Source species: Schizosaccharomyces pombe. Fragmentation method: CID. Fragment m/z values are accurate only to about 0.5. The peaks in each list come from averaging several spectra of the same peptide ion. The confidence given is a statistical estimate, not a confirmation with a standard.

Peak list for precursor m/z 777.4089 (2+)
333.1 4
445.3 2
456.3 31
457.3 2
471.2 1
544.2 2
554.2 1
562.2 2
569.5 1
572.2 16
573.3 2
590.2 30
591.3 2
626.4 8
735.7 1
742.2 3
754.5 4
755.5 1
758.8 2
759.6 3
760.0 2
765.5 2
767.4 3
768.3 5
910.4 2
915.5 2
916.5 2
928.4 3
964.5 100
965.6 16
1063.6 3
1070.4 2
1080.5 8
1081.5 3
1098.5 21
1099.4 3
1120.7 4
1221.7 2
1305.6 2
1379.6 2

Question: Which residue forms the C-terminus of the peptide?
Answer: Arginine [R].

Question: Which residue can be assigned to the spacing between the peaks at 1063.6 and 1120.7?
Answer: gap=57.1; residue=glycine (G); residue mass=57.0

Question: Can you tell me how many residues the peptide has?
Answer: 15 residues.

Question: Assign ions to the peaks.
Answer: y4 456.3; y6 626.4; y7 754.5; y9 964.5; y10 1063.6; y11 1120.7; b3 333.1; b6 590.2; b9 928.4; b11 1098.5; b14 1379.6; b6-18 572.2; b9-18 910.4; b11-18 1080.5; a6 562.2; precursor-18^2+ 768.3; y4 iso1 457.3; b6-18 iso1 573.3; b6 iso1 591.3; y7 iso1 755.5; y9 iso1 965.6; b11 iso1 1099.4

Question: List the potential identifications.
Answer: C[+57.0215]GDTGVPLQGIPALR
Chance of being right: 99%

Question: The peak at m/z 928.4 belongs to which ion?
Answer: The ion at m/z 928.4 is b9, corresponding to the first 9 residues (CGDTGVPLQ), charge 1+.

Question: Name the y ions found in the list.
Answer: y4, y6, y7, y9, y10 and y11.

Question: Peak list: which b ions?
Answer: b3, b6, b9, b11 and b14.